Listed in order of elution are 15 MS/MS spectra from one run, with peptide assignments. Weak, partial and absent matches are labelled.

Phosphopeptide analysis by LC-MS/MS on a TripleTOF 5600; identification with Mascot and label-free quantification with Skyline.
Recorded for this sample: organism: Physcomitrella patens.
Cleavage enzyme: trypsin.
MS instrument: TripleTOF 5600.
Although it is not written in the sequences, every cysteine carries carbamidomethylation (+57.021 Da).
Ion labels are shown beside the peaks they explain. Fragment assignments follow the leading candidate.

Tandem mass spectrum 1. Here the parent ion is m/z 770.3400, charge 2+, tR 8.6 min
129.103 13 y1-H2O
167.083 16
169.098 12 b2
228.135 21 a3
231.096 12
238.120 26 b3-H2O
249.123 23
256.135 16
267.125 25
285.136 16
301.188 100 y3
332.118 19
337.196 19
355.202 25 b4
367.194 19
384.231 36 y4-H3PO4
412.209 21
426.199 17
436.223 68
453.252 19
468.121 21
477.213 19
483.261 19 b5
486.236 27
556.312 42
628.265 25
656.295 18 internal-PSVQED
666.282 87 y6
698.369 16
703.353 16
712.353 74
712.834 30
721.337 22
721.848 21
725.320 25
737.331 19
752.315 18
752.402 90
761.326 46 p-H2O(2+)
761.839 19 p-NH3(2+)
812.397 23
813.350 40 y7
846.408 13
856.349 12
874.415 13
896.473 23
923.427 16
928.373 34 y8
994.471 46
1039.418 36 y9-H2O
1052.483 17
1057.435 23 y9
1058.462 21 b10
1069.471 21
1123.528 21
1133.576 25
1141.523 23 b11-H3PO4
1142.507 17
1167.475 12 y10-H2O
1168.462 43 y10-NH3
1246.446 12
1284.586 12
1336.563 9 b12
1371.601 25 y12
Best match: APSVQEDFPST(+79.97)PGK [0.85]; else APSVQEDFPS(+79.97)TPGK [0.15]
Modifications: phosphorylation on T11 | Monoisotopic mass: 1538.6654 Da | Bond coverage: 9 of 13 | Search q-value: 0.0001

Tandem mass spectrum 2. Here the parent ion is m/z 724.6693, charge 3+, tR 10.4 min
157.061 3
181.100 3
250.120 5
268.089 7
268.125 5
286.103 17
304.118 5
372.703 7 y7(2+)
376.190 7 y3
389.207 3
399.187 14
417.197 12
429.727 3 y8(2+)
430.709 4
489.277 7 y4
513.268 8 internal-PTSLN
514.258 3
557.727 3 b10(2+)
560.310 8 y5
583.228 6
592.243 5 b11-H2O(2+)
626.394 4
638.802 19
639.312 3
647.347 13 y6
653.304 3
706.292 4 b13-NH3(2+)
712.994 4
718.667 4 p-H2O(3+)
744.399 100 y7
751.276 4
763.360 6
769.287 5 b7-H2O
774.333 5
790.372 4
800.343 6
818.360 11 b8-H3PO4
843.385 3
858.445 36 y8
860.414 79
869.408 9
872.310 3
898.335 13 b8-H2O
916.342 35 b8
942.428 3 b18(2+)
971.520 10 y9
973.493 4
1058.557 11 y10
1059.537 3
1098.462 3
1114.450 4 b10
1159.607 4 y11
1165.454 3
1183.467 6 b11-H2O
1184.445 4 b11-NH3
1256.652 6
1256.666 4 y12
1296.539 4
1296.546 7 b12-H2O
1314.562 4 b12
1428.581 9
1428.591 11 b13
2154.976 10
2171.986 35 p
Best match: TRSSS(+79.97)STEPTSLNPSALSNR [0.25]; else TRSS(+79.97)SSTEPTSLNPSALSNR [0.25]; else TRS(+79.97)SSSTEPTSLNPSALSNR [0.20]; else TRSSSS(+79.97)TEPTSLNPSALSNR [0.15]

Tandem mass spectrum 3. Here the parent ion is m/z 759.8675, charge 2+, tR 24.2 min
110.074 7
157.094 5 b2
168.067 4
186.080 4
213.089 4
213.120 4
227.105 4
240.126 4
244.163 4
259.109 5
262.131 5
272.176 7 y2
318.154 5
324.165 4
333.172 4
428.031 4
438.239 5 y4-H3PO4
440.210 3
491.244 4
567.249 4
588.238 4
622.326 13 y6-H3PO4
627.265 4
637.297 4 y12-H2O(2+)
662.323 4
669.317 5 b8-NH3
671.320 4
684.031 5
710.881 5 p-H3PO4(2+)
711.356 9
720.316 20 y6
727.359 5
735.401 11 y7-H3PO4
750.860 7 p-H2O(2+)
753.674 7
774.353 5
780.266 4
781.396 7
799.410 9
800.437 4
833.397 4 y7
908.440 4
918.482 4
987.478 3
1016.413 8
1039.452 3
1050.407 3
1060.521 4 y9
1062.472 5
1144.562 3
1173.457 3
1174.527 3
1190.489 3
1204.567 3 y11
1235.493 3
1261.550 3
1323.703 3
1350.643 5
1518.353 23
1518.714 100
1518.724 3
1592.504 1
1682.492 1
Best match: GVASSGNLLPSPS(+79.97)PR [0.80]; else GVASSGNLLPS(+79.97)PSPR [0.15]

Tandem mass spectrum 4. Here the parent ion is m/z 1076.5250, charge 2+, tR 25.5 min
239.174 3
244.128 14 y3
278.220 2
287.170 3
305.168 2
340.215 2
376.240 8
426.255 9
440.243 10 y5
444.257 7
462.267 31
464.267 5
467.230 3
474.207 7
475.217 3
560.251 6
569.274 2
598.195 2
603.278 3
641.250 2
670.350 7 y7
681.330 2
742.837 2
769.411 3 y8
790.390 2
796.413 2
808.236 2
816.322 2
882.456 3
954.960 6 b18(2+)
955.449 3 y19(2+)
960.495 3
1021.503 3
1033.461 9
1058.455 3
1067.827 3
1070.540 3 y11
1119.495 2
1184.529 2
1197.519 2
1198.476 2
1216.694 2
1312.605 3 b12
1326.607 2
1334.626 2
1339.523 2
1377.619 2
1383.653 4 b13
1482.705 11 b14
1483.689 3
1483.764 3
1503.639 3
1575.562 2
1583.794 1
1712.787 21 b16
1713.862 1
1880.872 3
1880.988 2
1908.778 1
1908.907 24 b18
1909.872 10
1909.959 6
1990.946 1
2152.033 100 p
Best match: IERPVGDDAETEAVTEPVPGA [0.90]
Modifications: none | Monoisotopic mass: 2151.0332 Da | Bond coverage: 7 of 20 | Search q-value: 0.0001

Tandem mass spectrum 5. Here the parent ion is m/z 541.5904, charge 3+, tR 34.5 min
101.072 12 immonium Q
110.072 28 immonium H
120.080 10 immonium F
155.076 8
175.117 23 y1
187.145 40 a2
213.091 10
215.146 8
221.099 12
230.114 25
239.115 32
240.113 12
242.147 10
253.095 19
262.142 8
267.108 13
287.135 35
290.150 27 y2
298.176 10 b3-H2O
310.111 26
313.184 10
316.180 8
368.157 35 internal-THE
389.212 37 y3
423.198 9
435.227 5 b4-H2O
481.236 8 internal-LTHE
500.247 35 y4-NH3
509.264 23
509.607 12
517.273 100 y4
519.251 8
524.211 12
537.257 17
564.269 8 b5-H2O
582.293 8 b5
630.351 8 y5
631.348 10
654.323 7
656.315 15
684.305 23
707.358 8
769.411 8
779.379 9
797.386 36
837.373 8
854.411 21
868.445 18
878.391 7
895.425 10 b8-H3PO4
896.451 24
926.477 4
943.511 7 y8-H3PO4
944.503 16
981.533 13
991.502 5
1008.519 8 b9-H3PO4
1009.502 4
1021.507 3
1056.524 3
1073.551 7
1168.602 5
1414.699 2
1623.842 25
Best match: TLTHEPS(+79.97)FIQVDR [0.85]; else T(+79.97)LTHEPSFIQVDR [0.10]; else TLT(+79.97)HEPSFIQVDR [0.05]
Modifications: phosphorylation on S7 | Monoisotopic mass: 1621.7501 Da | Bond coverage: 6 of 12

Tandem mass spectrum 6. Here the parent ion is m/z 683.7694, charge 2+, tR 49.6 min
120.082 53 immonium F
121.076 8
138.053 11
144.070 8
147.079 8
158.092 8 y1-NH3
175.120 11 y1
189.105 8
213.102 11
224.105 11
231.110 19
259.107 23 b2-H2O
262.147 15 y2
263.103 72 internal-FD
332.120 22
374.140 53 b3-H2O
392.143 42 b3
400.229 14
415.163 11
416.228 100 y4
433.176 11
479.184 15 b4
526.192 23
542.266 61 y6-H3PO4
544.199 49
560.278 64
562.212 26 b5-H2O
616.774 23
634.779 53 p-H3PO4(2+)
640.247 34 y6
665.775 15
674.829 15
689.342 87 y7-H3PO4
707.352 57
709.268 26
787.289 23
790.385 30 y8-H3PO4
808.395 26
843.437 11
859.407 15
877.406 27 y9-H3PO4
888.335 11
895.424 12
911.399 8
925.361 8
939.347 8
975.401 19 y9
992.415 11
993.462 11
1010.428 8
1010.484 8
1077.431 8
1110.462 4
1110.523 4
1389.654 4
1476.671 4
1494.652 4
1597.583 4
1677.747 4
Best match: (+42.01)-SFDSTFGS(+79.97)PGSR [0.90]; else (+42.01)-SFDST(+79.97)FGSPGSR [0.05]
Modifications: acetylation on the N-terminus and phosphorylation on S8 | Monoisotopic mass: 1365.5238 Da | Bond coverage: 6 of 11

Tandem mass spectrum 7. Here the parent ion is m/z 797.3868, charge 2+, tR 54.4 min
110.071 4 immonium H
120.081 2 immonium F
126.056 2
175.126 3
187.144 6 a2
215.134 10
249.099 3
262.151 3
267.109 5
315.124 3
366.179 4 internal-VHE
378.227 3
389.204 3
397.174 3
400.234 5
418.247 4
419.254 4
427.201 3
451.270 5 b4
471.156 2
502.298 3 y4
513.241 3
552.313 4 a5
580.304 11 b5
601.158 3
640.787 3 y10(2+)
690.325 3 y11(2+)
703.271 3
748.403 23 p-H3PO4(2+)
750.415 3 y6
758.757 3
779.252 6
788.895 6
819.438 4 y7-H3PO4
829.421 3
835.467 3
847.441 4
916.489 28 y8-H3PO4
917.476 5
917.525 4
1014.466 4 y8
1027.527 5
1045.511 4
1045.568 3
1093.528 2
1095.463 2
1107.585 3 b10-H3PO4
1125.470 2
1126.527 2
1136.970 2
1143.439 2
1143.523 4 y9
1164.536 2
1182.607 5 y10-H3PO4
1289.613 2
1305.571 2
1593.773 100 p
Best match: TIVHEPS(+79.97)FTLVDR [0.98]
Modifications: phosphorylation on S7 | Monoisotopic mass: 1592.7600 Da | Bond coverage: 6 of 12 | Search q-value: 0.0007

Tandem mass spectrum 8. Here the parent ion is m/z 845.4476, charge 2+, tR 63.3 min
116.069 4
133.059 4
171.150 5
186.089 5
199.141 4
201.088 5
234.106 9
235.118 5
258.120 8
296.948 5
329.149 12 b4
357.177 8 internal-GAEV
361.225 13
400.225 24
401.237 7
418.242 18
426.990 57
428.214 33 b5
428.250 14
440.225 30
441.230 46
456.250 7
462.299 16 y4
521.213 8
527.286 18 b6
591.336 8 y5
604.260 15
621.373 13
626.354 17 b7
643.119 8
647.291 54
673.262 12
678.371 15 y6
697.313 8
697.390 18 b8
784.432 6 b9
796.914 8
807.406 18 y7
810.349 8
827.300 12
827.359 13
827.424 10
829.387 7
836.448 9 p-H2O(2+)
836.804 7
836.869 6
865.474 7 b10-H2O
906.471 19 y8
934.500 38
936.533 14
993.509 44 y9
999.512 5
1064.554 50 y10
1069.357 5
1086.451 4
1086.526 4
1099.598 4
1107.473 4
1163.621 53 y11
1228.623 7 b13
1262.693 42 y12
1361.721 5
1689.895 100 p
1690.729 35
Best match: AGAEVVVASVESETTIK [0.99]
Modifications: none | Monoisotopic mass: 1688.8832 Da | Bond coverage: 10 of 16 | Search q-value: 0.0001

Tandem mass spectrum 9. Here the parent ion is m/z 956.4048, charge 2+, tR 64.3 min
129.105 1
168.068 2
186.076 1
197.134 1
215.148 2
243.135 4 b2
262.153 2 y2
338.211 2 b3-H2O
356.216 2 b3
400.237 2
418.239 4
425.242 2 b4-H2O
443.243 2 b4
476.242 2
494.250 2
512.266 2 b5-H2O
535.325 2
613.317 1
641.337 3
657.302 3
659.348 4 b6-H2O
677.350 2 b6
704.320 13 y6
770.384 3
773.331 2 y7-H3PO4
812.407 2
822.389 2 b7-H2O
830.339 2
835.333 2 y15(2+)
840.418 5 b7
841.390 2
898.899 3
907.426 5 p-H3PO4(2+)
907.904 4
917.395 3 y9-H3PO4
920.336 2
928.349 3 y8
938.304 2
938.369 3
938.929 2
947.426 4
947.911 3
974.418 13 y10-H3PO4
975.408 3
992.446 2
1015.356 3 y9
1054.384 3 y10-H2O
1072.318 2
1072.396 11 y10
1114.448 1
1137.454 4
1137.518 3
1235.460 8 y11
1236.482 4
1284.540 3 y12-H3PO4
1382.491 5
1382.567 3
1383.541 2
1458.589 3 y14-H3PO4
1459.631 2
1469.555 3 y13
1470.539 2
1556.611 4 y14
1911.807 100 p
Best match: ELLSSFYGSGS(+79.97)PESESR [0.98]
Modifications: phosphorylation on S11 | Monoisotopic mass: 1910.7935 Da | Bond coverage: 9 of 16 | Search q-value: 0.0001

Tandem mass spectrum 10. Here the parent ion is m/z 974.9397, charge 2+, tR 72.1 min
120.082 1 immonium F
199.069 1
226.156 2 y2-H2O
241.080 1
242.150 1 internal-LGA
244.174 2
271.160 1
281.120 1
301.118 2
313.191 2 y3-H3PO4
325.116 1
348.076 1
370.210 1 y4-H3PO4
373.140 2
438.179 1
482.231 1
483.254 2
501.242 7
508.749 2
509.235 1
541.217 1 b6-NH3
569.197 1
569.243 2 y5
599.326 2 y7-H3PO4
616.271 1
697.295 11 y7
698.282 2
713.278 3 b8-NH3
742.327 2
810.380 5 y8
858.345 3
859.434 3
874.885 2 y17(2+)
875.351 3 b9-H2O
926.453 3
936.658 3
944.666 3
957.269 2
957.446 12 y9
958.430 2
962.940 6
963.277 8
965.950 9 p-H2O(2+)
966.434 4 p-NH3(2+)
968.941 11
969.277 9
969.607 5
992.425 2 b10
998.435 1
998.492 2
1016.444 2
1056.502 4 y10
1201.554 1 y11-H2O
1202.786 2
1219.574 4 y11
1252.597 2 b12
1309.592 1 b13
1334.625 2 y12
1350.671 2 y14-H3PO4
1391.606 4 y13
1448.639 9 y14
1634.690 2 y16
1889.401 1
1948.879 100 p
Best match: SLNGEGGDYVFLGATGS(+79.97)PK [0.98]
Modifications: phosphorylation on S17 | Monoisotopic mass: 1947.8615 Da | Bond coverage: 12 of 18

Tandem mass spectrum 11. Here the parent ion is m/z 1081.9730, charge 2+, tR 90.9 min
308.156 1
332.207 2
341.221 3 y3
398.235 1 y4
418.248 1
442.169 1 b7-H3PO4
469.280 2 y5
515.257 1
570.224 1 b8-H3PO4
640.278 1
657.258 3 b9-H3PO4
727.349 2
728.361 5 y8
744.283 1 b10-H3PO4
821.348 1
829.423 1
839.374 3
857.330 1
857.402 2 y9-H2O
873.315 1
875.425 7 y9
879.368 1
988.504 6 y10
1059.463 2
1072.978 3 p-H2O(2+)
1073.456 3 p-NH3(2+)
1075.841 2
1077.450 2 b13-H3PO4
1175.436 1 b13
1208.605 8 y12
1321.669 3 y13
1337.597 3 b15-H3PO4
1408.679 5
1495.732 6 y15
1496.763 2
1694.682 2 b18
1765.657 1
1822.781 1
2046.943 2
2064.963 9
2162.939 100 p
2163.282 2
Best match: GGSS(+79.97)GGGQSSLGYLFGSDAGPPK [0.50]; else GGS(+79.97)SGGGQSSLGYLFGSDAGPPK [0.45]

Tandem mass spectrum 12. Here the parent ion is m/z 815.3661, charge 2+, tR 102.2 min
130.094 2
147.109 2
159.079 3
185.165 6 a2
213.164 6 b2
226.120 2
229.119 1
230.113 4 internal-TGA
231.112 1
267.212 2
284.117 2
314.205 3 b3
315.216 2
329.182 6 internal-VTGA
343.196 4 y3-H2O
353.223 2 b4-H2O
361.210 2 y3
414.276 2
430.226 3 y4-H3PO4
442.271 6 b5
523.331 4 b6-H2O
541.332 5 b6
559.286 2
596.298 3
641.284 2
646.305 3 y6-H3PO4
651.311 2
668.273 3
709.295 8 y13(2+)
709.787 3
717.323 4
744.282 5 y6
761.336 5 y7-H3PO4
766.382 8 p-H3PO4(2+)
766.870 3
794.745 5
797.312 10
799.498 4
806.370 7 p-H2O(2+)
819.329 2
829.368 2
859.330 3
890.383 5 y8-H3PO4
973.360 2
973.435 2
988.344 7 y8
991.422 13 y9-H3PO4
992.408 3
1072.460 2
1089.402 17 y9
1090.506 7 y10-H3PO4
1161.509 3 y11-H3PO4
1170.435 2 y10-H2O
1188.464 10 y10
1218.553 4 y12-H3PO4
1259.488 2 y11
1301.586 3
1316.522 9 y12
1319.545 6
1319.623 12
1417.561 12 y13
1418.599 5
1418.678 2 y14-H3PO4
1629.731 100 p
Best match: IVTGAVTEDSES(+79.97)VDK [0.80]; else IVTGAVTEDS(+79.97)ESVDK [0.15]

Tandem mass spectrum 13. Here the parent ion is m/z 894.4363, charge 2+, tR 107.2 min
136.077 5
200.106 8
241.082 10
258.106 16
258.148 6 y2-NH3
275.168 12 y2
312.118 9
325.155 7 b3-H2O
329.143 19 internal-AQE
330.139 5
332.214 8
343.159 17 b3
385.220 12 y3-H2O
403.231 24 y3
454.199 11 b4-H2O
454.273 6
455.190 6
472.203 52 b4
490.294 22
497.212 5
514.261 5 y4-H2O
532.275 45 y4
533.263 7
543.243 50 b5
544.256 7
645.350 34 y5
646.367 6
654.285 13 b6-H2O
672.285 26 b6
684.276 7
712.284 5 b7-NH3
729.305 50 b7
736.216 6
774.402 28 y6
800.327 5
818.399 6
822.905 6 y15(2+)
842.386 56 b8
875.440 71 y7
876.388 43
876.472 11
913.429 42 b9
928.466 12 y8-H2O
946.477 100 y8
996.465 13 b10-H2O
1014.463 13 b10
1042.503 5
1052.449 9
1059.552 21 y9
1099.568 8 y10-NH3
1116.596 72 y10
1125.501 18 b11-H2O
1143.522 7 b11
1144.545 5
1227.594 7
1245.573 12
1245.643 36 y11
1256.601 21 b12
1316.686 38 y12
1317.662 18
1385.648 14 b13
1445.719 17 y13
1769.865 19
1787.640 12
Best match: (+42.01)-TAQEAEGLATELEQQK [0.99]
Modifications: acetylation on the N-terminus | Monoisotopic mass: 1786.8585 Da | Bond coverage: 13 of 15 | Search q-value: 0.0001

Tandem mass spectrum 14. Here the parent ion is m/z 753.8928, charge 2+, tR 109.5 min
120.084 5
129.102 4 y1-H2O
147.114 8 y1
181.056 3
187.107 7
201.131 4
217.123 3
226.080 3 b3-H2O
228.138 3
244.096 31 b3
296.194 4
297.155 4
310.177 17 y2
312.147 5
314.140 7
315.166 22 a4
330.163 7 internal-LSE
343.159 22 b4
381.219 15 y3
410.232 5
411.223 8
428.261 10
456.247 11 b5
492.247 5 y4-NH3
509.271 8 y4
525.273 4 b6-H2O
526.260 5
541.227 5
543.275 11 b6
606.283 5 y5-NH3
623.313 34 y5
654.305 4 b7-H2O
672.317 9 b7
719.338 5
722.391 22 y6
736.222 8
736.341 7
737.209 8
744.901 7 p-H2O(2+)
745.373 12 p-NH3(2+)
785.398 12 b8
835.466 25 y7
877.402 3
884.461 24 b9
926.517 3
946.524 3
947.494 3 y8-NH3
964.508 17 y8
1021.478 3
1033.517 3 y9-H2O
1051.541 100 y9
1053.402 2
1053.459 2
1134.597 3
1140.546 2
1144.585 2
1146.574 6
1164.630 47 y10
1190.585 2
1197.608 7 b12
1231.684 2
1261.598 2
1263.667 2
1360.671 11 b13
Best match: GADVLSELVNQAYK [0.99]
Modifications: none | Monoisotopic mass: 1505.7726 Da | Bond coverage: 11 of 13 | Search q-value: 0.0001

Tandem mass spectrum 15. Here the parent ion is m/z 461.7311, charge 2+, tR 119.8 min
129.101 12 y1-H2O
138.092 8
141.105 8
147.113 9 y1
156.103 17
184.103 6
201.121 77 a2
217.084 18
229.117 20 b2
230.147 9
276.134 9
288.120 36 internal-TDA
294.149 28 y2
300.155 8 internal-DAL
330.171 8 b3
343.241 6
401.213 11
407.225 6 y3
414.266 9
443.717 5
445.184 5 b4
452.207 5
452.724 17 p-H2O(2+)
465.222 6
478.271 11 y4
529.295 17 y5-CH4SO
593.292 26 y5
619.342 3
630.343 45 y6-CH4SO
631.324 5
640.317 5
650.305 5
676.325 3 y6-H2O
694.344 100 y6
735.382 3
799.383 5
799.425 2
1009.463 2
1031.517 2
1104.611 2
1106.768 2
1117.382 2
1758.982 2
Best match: DLTDALM(+15.99)K [0.99]
Modifications: oxidation on M7 | Monoisotopic mass: 921.4477 Da | Bond coverage: 6 of 7 | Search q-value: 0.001